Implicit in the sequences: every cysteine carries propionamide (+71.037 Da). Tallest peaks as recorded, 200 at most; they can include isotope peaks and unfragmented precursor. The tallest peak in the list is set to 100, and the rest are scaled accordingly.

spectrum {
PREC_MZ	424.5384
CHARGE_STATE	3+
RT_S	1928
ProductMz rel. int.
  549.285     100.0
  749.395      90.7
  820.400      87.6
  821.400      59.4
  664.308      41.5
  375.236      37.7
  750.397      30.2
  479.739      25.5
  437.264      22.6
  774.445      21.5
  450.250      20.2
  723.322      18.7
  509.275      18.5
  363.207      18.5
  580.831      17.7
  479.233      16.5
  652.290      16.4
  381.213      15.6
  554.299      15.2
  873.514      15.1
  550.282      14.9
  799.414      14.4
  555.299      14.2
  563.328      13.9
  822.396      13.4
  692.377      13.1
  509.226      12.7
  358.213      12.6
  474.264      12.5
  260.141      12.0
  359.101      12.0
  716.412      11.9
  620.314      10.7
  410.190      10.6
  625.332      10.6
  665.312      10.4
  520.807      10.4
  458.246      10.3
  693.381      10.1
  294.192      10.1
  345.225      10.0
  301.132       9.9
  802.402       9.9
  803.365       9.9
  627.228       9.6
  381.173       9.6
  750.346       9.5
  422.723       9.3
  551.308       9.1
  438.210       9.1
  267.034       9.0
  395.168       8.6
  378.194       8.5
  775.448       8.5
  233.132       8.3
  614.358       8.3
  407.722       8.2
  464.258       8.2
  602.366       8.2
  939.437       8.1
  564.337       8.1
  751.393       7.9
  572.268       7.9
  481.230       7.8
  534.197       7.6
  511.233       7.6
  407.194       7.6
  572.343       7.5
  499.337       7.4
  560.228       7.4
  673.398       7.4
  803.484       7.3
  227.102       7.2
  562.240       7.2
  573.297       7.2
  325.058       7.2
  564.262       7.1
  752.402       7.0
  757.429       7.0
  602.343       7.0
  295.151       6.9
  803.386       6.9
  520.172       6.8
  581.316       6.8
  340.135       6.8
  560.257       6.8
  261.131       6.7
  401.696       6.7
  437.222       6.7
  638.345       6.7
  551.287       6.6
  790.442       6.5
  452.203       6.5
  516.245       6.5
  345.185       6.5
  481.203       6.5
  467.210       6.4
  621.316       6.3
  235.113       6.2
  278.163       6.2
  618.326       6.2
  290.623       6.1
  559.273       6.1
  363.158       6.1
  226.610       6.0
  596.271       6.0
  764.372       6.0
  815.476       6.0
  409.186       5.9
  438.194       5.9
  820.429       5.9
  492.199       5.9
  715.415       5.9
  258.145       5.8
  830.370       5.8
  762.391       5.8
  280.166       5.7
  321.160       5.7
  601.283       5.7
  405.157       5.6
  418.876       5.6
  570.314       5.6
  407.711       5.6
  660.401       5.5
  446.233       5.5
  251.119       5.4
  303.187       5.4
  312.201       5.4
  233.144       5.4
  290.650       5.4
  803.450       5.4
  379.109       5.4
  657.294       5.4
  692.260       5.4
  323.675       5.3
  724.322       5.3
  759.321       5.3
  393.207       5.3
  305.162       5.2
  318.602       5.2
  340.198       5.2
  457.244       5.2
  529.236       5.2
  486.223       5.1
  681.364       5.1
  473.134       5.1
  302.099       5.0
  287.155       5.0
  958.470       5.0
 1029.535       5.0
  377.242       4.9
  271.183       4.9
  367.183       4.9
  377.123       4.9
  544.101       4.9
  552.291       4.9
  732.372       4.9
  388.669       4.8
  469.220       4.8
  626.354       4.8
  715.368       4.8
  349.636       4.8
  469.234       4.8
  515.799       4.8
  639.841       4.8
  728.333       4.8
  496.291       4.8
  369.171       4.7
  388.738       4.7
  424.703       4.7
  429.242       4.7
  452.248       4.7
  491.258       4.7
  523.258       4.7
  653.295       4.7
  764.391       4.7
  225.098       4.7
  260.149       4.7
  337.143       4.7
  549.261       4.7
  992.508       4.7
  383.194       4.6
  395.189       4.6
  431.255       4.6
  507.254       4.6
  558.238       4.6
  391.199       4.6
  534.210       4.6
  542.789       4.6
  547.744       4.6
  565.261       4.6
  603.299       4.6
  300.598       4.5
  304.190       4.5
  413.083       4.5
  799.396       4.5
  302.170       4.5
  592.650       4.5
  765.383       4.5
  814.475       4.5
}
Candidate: AGWHGVDCSIR 99%
Formula: C54H82N18O16S
Theoretical neutral mass: 1270.5877 Da
Explained intensity: 24%
Backbone bonds with an ion: 7 of 10
Species: Homo sapiens
Measured neutral mass: 1270.593 Da
Stretches of unproven order: A1-G2, S9-R11
Explained peaks:
m/z 358.213: y3-17
m/z 375.236: y3
m/z 401.696: y7-18(2+)
m/z 409.186: int HGVD
m/z 452.203: b4
m/z 479.233: y8(2+)
m/z 481.230: a5
m/z 509.226: b5
m/z 549.285: y4
m/z 572.268: y9(2+)
m/z 664.308: y5
m/z 665.312: y5 iso1
m/z 723.322: b7
m/z 724.322: b7 iso1
m/z 803.365: y7-17
m/z 820.400: y7
m/z 821.400: y7 iso1

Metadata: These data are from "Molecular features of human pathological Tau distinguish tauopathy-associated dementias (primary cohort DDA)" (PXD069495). This one is from Homo sapiens. Conditions of this sample: material: cerebral cortex; clinical group: chronic traumatic encephalopathy; extract: sarkosyl-insoluble fraction. Proteolysis was carried out with trypsin. Mass spectrometer: timsTOF Pro.